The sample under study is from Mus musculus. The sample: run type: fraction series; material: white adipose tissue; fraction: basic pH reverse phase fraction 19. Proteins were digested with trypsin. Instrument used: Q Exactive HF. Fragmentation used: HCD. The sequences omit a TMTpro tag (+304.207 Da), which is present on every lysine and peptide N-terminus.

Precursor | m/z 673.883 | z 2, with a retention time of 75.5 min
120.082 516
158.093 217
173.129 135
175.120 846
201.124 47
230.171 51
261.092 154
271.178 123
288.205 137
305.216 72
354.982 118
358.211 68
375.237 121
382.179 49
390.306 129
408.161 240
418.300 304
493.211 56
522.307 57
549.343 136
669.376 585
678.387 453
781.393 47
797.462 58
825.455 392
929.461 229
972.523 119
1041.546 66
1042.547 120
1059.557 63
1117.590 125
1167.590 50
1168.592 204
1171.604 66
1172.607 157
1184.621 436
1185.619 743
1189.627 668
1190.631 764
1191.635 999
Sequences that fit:
#1 IMEFFSLR 0.99
Modified residues: only the fixed ones; Elemental formula: C57[13C]7H100N12[15N]2O15S; Monoisotopic mass: 1345.7389 Da; Matched intensity: 54%; Cleavages seen: 7 of 7; Protein match: 11-beta-hydroxysteroid dehydrogenase 1 (Hsd11b1, P50172); Protein positions: 275-282; Organism: Mus musculus; Measured neutral mass: 1345.751 Da
Ion assignments:
120.082 516 imm F
158.093 217 y1-NH3
173.129 135 int. SL-CO
175.120 846 y1
201.124 47 int. SL
230.171 51 n/a
261.092 154 int. ME
271.178 123 y2-NH3
288.205 137 y2
305.216 72 whole tag
354.982 118 n/a
358.211 68 y3-NH3
375.237 121 y3
382.179 49 int. FFS
390.306 129 a1
408.161 240 int. MEF
418.300 304 b1
493.211 56 n/a
522.307 57 y4
549.343 136 b2
669.376 585 y5
678.387 453 b3
781.393 47 y6-NH3
797.462 58 a4
825.455 392 b4
929.461 229 y7
972.523 119 b5
1041.546 66 b6-H2O
1042.547 120 n/a
1059.557 63 b6
1117.590 125 n/a
1167.590 50 n/a
1168.592 204 n/a
1171.604 66 n/a
1172.607 157 n/a
1184.621 436 n/a
1185.619 743 n/a
1189.627 668 n/a
1190.631 764 n/a
1191.635 999 n/a